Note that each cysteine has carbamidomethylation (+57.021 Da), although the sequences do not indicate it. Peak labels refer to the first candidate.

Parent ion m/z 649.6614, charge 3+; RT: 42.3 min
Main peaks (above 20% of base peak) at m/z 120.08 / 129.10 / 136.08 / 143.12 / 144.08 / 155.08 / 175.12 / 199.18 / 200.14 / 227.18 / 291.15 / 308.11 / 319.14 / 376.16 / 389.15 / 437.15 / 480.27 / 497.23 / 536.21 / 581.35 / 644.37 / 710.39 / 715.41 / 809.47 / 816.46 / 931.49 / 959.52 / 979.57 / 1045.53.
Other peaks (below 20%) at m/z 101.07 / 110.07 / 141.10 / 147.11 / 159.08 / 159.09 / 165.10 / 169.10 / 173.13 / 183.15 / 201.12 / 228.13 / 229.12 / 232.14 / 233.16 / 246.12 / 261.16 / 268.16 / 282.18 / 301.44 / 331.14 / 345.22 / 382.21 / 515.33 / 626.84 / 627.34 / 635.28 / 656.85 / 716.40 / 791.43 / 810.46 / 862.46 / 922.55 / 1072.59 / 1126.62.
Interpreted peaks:
ion	m/z
F immonium	120.08
y(6)	715.41
y(7)	816.46
y(1)	175.12
y(5)	644.37
b(3)	437.15
y(8)	931.49
b(4)	536.21
y(9)	1045.53
b(2)	308.11
internal CEV	389.15
internal PGLND	497.23
y(4)	515.33
internal PGLN	382.21
y(5)-NH3	627.34
b(5)	635.28
internal PGL	268.16
y(12)²⁺	656.85
Assignment: FCEVVPGLNDTAENLLR
Match probability: 99%
Other possibilities: nothing close
Calculated mass: 1945.9568 Da
Precursor error: +2.9 ppm
Intensity explained: 32%
Bond coverage: 11 of 16
Protein match: Inositol-3-phosphate synthase 1 (ISYNA1, H9H004)
Species: Equus caballus

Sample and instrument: The sample is from Equus caballus. Experimental condition: material: embryo (conceptus). Enzyme: trypsin. Acquisition details: instrument Q Exactive HF, fragmentation HCD.